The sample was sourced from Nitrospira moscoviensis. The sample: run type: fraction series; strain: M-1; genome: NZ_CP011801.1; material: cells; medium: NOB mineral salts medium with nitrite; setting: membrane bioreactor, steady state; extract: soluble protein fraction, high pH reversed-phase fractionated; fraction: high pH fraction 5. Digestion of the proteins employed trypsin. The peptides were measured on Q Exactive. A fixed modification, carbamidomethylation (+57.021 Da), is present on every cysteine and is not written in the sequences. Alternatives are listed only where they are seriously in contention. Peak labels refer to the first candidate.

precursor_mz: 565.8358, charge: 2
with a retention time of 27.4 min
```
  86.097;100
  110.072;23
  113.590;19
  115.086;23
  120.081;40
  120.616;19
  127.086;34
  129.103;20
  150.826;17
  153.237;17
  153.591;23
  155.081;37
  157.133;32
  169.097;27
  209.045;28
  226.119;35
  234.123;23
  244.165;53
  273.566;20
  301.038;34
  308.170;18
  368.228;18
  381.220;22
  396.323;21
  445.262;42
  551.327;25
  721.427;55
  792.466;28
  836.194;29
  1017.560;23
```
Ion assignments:
m/z 86.10: immonium L/I
m/z 721.43: y7
m/z 244.17: y2
m/z 445.26: y9++
m/z 155.08: GP internal
m/z 226.12: AGP internal
m/z 127.09: GP-CO internal
m/z 157.13: a2
m/z 792.47: y8
m/z 169.10: PA internal
m/z 551.33: y5
m/z 110.07: immonium H
m/z 1017.56: y11
m/z 381.22: y3
m/z 129.10: y1-H2O
m/z 308.17: AVH internal
Top hit: LAGPAGIAVHPK
P(correct): 99%
Alternatives: none found
Mods: none
Elemental formula: C52H87N15O13
Matched intensity: 63%
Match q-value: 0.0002
Taxon: Nitrospira moscoviensis